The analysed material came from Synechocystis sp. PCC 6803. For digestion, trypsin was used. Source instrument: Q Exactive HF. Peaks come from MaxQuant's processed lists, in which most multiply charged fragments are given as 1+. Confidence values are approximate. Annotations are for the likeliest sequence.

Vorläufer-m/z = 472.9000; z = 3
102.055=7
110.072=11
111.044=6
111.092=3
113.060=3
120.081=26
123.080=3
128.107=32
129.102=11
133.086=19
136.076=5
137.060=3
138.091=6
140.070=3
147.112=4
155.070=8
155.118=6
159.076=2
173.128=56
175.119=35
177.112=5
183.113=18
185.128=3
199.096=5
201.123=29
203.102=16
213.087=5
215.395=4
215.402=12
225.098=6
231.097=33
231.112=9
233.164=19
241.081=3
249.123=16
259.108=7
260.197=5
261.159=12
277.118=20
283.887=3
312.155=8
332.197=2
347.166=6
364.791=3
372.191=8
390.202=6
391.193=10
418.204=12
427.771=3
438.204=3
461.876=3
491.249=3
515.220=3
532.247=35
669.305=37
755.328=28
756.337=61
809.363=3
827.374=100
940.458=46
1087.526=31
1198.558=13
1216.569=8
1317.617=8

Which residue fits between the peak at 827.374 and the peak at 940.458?
The interval measures 113.084 and matches leucine or isoleucine (L/I), residue mass 113.084.

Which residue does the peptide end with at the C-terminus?
The residue is arginine (R).

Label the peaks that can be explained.
102.055 = imm. E, 110.072 = imm. H, 120.081 = imm. F, 159.076 = internal AS, 173.128 = a2, 175.119 = y1, 183.113 = b2-H2O, 185.128 = internal LA, 201.123 = b2, 203.102 = internal TE-CO, 213.087 = internal TE-H2O, 225.098 = internal SH, 231.097 = internal TE, 233.164 = internal FL-CO, 249.123 = internal EF-CO, 259.108 = internal EF-H2O, 261.159 = internal FL, 277.118 = internal EF, 312.155 = b3-H2O, 332.197 = internal FLA, 347.166 = y3, 372.191 = internal EFL-H2O, 390.202 = internal EFL, 418.204 = y4, 491.249 = internal TEFL, 515.220 = y5-NH3, 532.247 = y5, 669.305 = y6, 756.337 = y7, 809.363 = y8-H2O, 827.374 = y8, 940.458 = y9, 1087.526 = y10, 1198.558 = y11-H2O, 1216.569 = y11, 1317.617 = y12

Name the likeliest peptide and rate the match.
VTEFLASHNAGDR, 99%

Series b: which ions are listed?
b2.

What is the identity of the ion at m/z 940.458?
The peak at m/z 940.458 is y9: the last 9 residues (LASHNAGDR), charge 1+.

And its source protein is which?
Cytochrome b6-f complex iron-sulfur subunit 2 (petC2, P26290), residues 66 to 78.

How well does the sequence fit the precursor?
The expected m/z is 472.9004, making the error -0.8 ppm.